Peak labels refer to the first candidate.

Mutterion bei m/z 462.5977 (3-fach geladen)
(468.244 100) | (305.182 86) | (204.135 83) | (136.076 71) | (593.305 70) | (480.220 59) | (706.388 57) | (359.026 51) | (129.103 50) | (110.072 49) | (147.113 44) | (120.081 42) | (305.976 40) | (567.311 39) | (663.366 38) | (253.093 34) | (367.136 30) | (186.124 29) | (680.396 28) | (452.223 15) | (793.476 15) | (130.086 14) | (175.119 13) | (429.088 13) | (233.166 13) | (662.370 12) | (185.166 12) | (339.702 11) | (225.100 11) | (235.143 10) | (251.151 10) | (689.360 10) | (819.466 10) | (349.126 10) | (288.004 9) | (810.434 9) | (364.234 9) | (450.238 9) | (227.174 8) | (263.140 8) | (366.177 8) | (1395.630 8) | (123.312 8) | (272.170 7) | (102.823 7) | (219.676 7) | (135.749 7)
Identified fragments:
468.244 → y4
305.182 → y3
204.135 → y2
136.076 → imm. Y
593.305 → b5
480.220 → b4
706.388 → b6
129.103 → y1-H2O
110.072 → imm. H
147.113 → y1
567.311 → y5
663.366 → y6-NH3
253.093 → int DH
367.136 → int NDH
186.124 → y2-H2O
680.396 → y6
452.223 → a4
793.476 → y7
130.086 → y1-NH3
225.100 → int DH-CO
235.143 → int VY-CO
251.151 → int HL
689.360 → b6-NH3
819.466 → b7
364.234 → int HLL
450.238 → y4-H2O
227.174 → int LL
263.140 → int VY
366.177 → int DHL
Sequence: LNDHLLLVYTGK (99%)
Chemical formula: C64H104N16O18
Matched intensity: 78%
Protein: L-fucose kinase (FCSK, Q8N0W3)
Organism: Homo sapiens
Order not fixed by the main ion series: L1-H4

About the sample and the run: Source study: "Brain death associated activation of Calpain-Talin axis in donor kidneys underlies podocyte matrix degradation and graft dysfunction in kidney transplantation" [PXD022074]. The sample derives from Homo sapiens. The sample: run type: fraction series; material: kidney cortex biopsy, pooled; fraction: gel slice 07. The peptides result from digestion with trypsin. The instrument used was Q Exactive HF.